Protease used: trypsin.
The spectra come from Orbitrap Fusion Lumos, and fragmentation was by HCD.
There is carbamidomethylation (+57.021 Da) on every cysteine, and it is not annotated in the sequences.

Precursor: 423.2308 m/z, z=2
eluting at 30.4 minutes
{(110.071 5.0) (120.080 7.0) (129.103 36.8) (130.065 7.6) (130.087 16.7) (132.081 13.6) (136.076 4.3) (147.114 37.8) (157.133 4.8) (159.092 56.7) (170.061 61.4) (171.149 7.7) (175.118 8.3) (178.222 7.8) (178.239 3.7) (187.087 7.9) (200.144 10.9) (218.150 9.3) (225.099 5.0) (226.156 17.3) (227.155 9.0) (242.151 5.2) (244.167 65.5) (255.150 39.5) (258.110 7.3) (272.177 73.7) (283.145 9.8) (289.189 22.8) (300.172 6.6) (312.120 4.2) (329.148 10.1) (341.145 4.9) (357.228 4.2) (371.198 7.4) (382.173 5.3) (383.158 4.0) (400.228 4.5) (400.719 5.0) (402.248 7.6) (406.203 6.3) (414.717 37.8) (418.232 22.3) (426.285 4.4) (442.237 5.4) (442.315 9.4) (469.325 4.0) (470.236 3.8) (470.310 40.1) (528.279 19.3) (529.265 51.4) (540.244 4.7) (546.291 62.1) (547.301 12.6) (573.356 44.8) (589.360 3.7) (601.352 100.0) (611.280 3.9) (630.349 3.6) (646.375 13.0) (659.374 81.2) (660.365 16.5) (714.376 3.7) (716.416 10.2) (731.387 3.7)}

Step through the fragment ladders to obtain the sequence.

With a charge of 2+, the precursor at m/z 423.2308 amounts to 844.447 Da as a neutral molecule.

y series, read from the C-terminus, starting from water plus a proton (19.018):
y1 147.114: +128.096 = K
y2 218.150: +71.036 = A
y3 289.189: +71.039 = A
y4 418.232: +129.043 = E
y5 546.291: +128.059 = Q
y6 659.374: +113.083 = L/I
From the final y ion to the full peptide (MH+): 186.08 = W

Match = WIQEAAK, mass (calc.) = 844.444 Da. The mass differences alone cannot distinguish L from I.

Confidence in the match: 99%
Annotation: [(129.103, "y1-H2O"), (130.087, "y1-NH3"), (147.114, "y1"), (159.092, "immonium W"), (218.150, "y2"), (242.151, "internal IQ"), (258.110, "internal QE"), (272.177, "a2"), (289.189, "y3"), (300.172, "b2"), (329.148, "internal QEA"), (414.717, "precursor-NH3^2"), (418.232, "y4"), (528.279, "y5-H2O"), (529.265, "y5-NH3"), (540.244, "b4-NH3"), (546.291, "y5"), (611.280, "b5-NH3"), (659.374, "y6")]